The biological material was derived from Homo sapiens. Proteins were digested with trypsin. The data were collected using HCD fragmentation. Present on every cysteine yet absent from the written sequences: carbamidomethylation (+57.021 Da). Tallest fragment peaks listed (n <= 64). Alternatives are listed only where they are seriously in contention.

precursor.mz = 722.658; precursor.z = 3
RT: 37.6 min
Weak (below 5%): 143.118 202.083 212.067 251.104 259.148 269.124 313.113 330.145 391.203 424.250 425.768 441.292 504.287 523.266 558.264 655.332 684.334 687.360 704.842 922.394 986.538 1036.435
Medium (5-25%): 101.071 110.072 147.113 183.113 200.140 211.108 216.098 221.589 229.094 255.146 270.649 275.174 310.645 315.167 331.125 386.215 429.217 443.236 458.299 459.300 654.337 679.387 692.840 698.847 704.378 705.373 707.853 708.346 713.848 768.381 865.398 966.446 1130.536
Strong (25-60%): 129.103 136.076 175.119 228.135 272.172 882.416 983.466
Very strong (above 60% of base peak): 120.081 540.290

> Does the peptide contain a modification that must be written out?
No, none.

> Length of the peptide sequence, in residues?
A total of 19 residues.

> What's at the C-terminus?
It is arginine (R).

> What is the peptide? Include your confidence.
LNSQDSYNNFTNNNPGNPR
Probability: 0.99

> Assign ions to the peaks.
  101.07 Q immonium
  120.08 F immonium
  136.08 Y immonium
  175.12 y1
  200.14 a2
  202.08 NS internal
  211.11 b2-NH3
  216.10 SQ internal
  228.14 b2
  229.09 NN internal
  251.10 SY internal
  255.15 y2-NH3
  269.12 NPG internal
  270.65 y5²⁺
  272.17 y2
  313.11 SQD-H2O internal
  315.17 b3
  331.13 SQD internal
  386.22 y3
  443.24 y4
  523.27 y5-NH3
  540.29 y5
  654.34 y6
  768.38 y7
  865.40 y8-NH3
  882.42 y8
  922.39 b8
  966.45 y9-NH3
  983.47 y9
  1036.44 b9
  1130.54 y10

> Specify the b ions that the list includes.
b2, b3, b8 and b9.

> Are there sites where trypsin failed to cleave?
No missed sites.